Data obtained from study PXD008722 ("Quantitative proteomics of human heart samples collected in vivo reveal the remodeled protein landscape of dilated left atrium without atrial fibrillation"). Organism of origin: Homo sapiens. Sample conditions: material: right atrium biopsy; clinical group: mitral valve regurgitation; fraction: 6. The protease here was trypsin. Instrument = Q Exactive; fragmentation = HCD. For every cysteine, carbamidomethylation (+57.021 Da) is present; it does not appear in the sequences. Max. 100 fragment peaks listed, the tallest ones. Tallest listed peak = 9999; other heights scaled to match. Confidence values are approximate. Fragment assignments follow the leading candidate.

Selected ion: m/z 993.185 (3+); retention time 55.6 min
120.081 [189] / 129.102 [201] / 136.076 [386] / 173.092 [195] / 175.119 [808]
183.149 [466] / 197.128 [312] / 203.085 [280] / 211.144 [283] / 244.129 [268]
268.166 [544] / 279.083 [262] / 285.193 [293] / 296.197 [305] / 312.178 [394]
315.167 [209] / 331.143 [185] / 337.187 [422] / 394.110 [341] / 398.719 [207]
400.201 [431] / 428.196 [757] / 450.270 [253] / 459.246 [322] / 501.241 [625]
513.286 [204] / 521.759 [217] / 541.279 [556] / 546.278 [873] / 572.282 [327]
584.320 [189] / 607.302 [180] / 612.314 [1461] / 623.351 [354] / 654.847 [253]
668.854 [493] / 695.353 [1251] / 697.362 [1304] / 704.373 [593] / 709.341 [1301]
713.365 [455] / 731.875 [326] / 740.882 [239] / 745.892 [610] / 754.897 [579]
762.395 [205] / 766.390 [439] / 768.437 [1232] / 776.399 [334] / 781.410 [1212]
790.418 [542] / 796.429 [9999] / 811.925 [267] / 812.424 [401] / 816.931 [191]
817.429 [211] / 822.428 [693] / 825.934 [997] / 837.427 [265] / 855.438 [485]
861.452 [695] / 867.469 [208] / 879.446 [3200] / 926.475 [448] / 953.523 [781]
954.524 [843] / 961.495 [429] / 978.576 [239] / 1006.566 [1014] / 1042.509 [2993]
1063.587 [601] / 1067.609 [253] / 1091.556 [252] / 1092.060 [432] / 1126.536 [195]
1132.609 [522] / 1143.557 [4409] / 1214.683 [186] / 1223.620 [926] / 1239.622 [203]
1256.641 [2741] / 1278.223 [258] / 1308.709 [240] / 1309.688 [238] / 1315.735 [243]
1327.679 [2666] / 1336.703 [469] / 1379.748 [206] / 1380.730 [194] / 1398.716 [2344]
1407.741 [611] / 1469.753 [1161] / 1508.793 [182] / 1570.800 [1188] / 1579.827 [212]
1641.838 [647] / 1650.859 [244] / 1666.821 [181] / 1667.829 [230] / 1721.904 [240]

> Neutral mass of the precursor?
It comes to 2976.533 Da, via (m/z − 1.00728) × 3.

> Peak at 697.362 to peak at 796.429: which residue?
Taking the difference yields 99.067, in agreement with valine (V), residue mass 99.068.

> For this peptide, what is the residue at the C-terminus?
It is arginine (R).

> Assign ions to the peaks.
175.119 → y1
312.178 → y2
459.246 → y3
546.278 → y4
709.341 → y5
822.428 → y6
879.446 → y7
1042.509 → y8
521.759 → y8^2+
1143.557 → y9
572.282 → y9^2+
1256.641 → y10
1327.679 → y11
1398.716 → y12
1469.753 → y13
1570.800 → y14
1641.838 → y15
1091.556 → y20^2+
501.241 → b4
697.362 → b6
796.429 → b7
398.719 → b7^2+
1006.566 → b9
1063.587 → b10
1223.620 → b11
612.314 → b11^2+
1336.703 → b12
668.854 → b12^2+
1407.741 → b13
704.373 → b13^2+
1508.793 → b14
754.897 → b14^2+
1579.827 → b15
790.418 → b15^2+
1650.859 → b16
825.934 → b16^2+
1721.904 → b17
861.452 → b17^2+
1126.536 → y9-17
1239.622 → y10-17
812.424 → y15-18^2+
745.892 → b14-18^2+
781.410 → b15-18^2+
816.931 → b16-18^2+
817.429 → b16-17^2+
768.437 → a7
978.576 → a9
1308.709 → a12
1379.748 → a13
173.092 → internal-AT
183.149 → internal-PI-28
197.128 → internal-PV
211.144 → internal-PI
244.129 → internal-ATA
268.166 → internal-PIG
296.197 → internal-PVV
315.167 → internal-ATAA
331.143 → internal-IGC
428.196 → internal-PIGC
541.279 → internal-PIGCL
120.081 → immonium F
136.076 → immonium Y
1092.060 → y20^2+ M+1

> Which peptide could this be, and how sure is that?
TRENPVVPIGCLATAAALTYGLYSFHR (0.99)